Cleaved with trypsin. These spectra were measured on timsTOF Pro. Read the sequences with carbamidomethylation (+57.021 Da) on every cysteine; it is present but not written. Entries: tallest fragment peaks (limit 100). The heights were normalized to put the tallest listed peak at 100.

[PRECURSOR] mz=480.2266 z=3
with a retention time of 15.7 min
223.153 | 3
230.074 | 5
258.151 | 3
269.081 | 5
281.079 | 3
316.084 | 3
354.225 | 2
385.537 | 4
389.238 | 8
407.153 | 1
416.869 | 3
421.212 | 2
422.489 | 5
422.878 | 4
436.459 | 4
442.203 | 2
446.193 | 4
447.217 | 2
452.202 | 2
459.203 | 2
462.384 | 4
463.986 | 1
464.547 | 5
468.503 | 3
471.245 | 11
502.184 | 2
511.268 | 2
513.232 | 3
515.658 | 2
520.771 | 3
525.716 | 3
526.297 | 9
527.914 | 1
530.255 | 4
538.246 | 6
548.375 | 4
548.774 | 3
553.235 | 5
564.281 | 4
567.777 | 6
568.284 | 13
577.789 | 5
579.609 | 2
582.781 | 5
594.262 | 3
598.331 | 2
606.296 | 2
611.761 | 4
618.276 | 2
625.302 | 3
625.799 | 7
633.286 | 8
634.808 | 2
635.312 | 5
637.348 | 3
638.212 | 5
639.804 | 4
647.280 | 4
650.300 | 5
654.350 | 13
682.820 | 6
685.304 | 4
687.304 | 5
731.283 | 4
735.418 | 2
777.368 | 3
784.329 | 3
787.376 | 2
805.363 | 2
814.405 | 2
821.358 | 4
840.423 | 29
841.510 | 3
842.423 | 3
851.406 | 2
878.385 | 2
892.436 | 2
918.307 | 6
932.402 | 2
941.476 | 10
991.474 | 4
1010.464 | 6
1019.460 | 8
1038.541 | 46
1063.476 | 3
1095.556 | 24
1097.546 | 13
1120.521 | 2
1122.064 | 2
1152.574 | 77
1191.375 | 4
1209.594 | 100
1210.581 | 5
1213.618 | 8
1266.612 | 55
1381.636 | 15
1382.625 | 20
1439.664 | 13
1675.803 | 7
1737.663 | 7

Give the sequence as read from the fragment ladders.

The precursor is at m/z 480.2266, its charge is 3+, and its neutral mass is 1437.658 Da.

y ladder, read from the C-terminal end, beginning with water plus a proton (19.018):
y(n) 389.238: +370.220 = unidentified residues
y(n) 526.297: +137.059 = H
y(n) 654.350: +128.053 = Q
y(n) 840.423: +186.073 = W
y(n) 941.476: +101.053 = T
y(n) 1038.541: +97.065 = P
y(n) 1095.556: +57.015 = G
y(n) 1152.574: +57.018 = G
y(n) 1209.594: +57.020 = G
y(n) 1266.612: +57.018 = G
y(n) 1381.636: +115.024 = D
Gap between the last y ion and the whole peptide (MH+): 57.03 = G

These singly charged ions give only part of the sequence: GDGGGGPTWQH<370.220>.

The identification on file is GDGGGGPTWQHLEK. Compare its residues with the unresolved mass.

The gap of 370.220 is LEK, calculated 370.222.
Its calculated mass is 1437.664 Da, and the precursor gives 1437.658.

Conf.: 0.99
Ions assigned:
ion	m/z
b3	230.074
b4-18	269.081
y3	389.238
y12^3	422.878
internal GPTW	442.203
internal WQH	452.202
y7^2	471.245
y8-17^2	511.268
b11^2	525.716
y4	526.297
y10-18^2	567.777
y10-17^2	568.284
y12-17^2	625.302
internal PTWQH	650.300
y5	654.350
y13-17^2	682.820
y6	840.423
y7	941.476
y8	1038.541
y9	1095.556
y10	1152.574
y11	1209.594
y12	1266.612
y13	1381.636